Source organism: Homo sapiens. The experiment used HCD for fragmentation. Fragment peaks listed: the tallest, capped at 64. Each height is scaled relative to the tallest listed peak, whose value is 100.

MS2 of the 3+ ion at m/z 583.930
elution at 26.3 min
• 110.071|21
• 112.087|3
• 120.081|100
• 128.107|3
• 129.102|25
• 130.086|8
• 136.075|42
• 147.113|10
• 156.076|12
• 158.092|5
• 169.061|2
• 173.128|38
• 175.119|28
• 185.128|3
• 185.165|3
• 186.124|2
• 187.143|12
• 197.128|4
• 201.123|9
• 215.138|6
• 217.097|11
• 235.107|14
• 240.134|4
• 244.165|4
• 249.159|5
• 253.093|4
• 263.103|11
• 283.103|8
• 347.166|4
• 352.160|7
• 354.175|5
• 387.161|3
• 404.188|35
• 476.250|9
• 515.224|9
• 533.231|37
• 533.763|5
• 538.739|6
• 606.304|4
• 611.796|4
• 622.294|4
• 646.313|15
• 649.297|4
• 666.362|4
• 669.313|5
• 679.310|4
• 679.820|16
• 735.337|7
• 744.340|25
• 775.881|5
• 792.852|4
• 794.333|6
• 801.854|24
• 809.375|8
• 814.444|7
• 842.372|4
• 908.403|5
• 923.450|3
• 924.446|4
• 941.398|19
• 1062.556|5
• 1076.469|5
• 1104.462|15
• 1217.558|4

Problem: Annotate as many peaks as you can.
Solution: 175.119 -> y1 +R, 347.166 -> y3 +GD, 404.188 -> y4 +G, 533.231 -> y5 +E, 646.313 -> y6 +L, 809.375 -> y7 +Y, 679.820 -> y11^2+, 744.340 -> y12^2+ +E, 801.854 -> y13^2+ +D, 263.103 -> b2 +FD, 649.297 -> b5 +ETR, 941.398 -> b7 +YE, 1104.462 -> b8 +Y, 158.092 -> y1-NH3, 387.161 -> y4-NH3, 515.224 -> y5-H2O, 735.337 -> y12-H2O^2+, 792.852 -> y13-H2O^2+, 235.107 -> a2, 1076.469 -> a8, 112.087 -> R-NH3 immonium, 120.081 -> F immonium, 136.075 -> Y immonium

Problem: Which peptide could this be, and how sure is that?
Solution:
#1 FDETRYEYLEGGDR, probability 0.99